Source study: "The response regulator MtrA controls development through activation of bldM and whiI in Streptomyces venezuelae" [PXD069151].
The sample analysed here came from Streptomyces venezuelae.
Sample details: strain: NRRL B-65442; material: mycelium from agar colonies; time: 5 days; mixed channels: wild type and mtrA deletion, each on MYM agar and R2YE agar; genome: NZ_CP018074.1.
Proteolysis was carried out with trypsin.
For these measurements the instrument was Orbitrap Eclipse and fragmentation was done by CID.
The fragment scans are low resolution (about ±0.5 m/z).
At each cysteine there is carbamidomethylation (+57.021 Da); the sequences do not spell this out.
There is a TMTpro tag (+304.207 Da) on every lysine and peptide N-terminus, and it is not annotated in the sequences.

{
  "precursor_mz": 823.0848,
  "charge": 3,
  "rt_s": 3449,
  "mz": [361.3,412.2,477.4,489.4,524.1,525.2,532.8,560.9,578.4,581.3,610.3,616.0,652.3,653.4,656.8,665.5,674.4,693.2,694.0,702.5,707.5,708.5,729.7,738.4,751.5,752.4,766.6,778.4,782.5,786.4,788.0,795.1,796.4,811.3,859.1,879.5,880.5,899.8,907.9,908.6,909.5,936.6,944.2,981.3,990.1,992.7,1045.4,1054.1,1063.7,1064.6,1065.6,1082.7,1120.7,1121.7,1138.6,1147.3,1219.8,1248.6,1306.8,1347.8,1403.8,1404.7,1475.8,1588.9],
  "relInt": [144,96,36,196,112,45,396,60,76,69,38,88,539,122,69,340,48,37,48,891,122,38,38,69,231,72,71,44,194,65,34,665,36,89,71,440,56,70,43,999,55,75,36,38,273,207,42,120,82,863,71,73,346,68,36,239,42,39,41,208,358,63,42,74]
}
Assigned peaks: 361.3 y3 | 489.4 y4 | 652.3 y5 | 751.5 y6 | 879.5 y7 | 992.7 y8 | 1120.7 y9 | 560.9 y9++ | 1219.8 y10 | 610.3 y10++ | 1306.8 y11 | 1403.8 y12 | 702.5 y12++ | 766.6 y13++ | 578.4 b3 | 707.5 b4 | 936.6 b6 | 1064.6 b7 | 532.8 b7++ | 1248.6 b9 | 1347.8 b10 | 674.4 b10++ | 1475.8 b11 | 738.4 b11++ | 1588.9 b12 | 795.1 b12++ | 859.1 b13++ | 908.6 b14++ | 990.1 b15++ | 1054.1 b16++ | 1082.7 b17++ | 1147.3 b18++ | 616.0 b9-H2O++ | 665.5 b10-H2O++ | 653.4 y5 M+1 | 708.5 b4 M+1 | 752.4 y6 M+1 | 880.5 y7 M+1 | 1065.6 b7 M+1 | 1121.7 y9 M+1 | 1404.7 y12 M+1
Possible peptides:
1. TTAEDNQPSVQIQVYQGER [high]
Mods: only the fixed ones
Elemental formula: C98[13C]7H168N28[15N]2O38
Intensity explained: 86%
Cleavages seen: 15 of 18
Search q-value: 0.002
Source protein: Chaperone protein DnaK (dnaK, A0A5P2BXG5)
Organism: Streptomyces venezuelae
Measured neutral mass: 2466.233 Da
Termini: one end was not made by the enzyme
Residues whose order the peaks leave open: T1-A3, D5-N6